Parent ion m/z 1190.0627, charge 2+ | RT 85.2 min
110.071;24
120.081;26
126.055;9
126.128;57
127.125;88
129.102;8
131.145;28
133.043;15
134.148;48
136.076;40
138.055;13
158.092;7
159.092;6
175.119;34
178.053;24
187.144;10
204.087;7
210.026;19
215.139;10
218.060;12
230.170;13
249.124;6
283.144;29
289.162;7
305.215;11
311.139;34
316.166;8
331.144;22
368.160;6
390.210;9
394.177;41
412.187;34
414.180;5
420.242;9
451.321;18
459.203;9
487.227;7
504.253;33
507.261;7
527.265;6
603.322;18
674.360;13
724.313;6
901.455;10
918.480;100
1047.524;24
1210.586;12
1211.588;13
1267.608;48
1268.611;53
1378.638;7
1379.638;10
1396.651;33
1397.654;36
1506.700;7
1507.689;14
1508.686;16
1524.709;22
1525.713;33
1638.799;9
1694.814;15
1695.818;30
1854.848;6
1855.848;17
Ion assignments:
ion	m/z
immonium F	120.08
immonium C(cam)	133.04
immonium Y	136.08
y1-NH3	158.09
y1	175.12
internal-TI-CO	187.14
internal-TI	215.14
internal-C[Carbamidomethyl]G	218.06
internal-FT	249.12
a2	283.14
y2	289.16
b2	311.14
internal-PFA	316.17
internal-IC[Carbamidomethyl]G	331.14
y3	390.21
b3-H2O	394.18
b3	412.19
internal-C[Carbamidomethyl]GLQ	459.20
y4-NH3	487.23
y4	504.25
b4-H2O	507.26
y5	603.32
y6	674.36
b6-H2O	724.31
y8-NH3	901.46
y8	918.48
y9	1047.52
y10	1210.59
y10 iso1	1211.59
y11	1267.61
y11 iso1	1268.61
y12-H2O	1378.64
y12-H2O iso1	1379.64
y12	1396.65
y12 iso1	1397.65
y13-H2O	1506.70
y13-NH3	1507.69
y13-NH3 iso1	1508.69
y13	1524.71
y13 iso1	1525.71
y15	1694.81
y16	1854.85
Proposed peptides:
  YFTIC[Carbamidomethyl]GLQEGYEPFAVNTNR (prob. 0.99)
Molecular formula: C107H155N27O33S
Precursor mass error: +4.5 ppm
Share of listed intensity explained: 66%
Bonds covered: 16 of 19
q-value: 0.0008
Protein match: Ryanodine receptor 2 (Ryr2, E9Q401)
Residues: 1226-1245
Organism: Mus musculus
Residues whose order the peaks leave open: Y1-F2, G6-L7, P13-F14

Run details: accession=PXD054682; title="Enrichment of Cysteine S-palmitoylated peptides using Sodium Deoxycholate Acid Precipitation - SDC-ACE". Organisms in this study: Acyrthosiphon pisum and Mus musculus. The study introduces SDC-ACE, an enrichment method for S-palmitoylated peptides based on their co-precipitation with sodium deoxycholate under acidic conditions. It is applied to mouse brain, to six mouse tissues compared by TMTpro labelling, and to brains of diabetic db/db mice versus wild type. Sample conditions: material: tissue membrane protein fraction (pooled TMT mix of six tissues); tmt channels: kidney, heart, brain, liver, brown adipose tissue, white adipose tissue (2 replicates each), tissue mixture; extract: SDC-ACE enriched de-palmitoylated peptides; method: TMTpro labelling, high pH RP fractionation, Orbitrap Exploris 480, HCD; fraction: high pH fraction 03. Digest: trypsin. Precursors were fragmented using HCD.